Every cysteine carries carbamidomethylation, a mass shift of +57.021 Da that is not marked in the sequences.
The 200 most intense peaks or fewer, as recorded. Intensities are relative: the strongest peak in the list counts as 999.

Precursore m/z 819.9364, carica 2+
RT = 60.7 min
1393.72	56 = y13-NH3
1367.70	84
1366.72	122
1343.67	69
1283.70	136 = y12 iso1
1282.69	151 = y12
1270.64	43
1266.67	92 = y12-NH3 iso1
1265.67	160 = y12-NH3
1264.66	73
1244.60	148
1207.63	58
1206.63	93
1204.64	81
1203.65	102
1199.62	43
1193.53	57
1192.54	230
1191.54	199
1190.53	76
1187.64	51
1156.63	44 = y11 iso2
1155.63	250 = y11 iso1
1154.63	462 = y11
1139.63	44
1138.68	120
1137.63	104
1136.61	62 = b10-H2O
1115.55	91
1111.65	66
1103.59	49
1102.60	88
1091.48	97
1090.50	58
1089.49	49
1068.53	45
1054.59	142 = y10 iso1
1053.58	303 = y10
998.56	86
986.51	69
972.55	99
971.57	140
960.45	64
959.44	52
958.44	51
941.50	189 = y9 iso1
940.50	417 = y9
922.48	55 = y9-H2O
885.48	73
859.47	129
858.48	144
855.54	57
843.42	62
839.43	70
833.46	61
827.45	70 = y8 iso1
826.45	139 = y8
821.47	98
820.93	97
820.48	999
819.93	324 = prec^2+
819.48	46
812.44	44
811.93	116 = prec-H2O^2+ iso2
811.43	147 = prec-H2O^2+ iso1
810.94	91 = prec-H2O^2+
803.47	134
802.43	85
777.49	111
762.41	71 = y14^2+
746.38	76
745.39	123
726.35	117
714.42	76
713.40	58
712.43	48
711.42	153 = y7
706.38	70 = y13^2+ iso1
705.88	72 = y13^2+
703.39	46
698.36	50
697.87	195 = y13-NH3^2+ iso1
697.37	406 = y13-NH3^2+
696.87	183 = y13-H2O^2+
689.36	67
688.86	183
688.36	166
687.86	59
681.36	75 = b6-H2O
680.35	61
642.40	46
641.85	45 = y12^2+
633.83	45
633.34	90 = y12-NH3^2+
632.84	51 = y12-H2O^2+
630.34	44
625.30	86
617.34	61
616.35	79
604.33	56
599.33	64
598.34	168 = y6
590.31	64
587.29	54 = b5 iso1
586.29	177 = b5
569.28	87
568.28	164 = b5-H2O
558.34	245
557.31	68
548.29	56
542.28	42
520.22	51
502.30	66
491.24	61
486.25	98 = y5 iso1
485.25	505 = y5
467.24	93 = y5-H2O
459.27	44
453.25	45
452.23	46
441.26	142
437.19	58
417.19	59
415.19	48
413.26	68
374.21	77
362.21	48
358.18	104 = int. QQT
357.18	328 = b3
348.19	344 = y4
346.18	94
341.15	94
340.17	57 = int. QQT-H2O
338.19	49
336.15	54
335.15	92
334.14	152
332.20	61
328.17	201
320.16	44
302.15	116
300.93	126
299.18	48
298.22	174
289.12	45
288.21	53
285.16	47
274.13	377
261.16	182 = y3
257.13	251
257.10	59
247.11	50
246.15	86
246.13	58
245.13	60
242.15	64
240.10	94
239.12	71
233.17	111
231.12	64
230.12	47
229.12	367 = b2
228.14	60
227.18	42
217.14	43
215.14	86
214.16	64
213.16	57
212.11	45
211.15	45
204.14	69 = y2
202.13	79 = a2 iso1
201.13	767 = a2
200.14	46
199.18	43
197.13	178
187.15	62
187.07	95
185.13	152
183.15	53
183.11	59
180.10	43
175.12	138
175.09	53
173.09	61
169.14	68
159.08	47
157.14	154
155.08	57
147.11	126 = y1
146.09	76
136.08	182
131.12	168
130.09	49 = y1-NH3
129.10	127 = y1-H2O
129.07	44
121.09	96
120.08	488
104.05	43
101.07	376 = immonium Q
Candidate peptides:
  DIQQTINDLLHSGGK: 0.99
Mods: none; Mass error: +12.8 ppm; Share of listed intensity explained: 40%; Source protein: Polyprenyl synthetase family protein (RAK27_00710, A0AAW9JWU0); Precursor neutral mass: 1637.858 Da; Order not shown by the fragments: none
Further peaks fit a co-eluting peptide: AILVEEFITGTEYR (2+, m/z 820.93): y1 175.12, b2 185.13, b3 298.22, y2 338.19, y5 625.30, y6 726.35, y7 839.43, y8 986.51, y9 1115.55, y10 1244.60, y11 1343.67

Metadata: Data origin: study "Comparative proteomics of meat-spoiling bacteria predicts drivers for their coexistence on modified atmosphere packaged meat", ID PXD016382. The sample: material: bacterial cells; medium: meat simulation medium; time: exponential growth phase. The proteins had been digested by trypsin. Run on Q Exactive HF-X, fragmented with HCD.